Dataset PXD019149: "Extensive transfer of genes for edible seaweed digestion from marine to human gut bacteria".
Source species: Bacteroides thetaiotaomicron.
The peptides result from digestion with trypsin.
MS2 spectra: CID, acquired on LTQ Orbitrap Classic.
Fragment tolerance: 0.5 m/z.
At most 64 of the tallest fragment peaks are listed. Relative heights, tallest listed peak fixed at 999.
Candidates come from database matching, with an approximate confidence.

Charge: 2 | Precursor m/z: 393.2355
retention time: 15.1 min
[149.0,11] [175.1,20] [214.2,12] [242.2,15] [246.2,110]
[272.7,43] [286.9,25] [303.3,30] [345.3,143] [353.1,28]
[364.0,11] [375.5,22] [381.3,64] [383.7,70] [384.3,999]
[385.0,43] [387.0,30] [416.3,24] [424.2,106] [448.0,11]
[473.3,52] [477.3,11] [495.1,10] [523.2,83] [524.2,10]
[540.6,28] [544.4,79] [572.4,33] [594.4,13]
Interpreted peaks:
- y_1, 175.1
- y_2, 246.2
- y_3, 345.3
- y_4, 416.3
- y_5, 473.3
- y_6, 544.4
- y_6^2, 272.7
- b_2, 242.2
- b_5-17, 424.2
- b_6-17, 523.2
- a_2, 214.2
- prec-18^2, 384.3
- b_6-17 M+1, 524.2
Candidates:
* QIAGAVAR (0.99)
PTMs: none
Molecular formula: C33H60N12O10
Error: +1.2 ppm
Backbone bonds with an ion: 6 of 7
From protein: Phosphatidylserine decarboxylase proenzyme (psd, Q8A5K8)
Position in protein: 165-172
Taxon: Bacteroides thetaiotaomicron
Stretches of unproven order: Q1-I2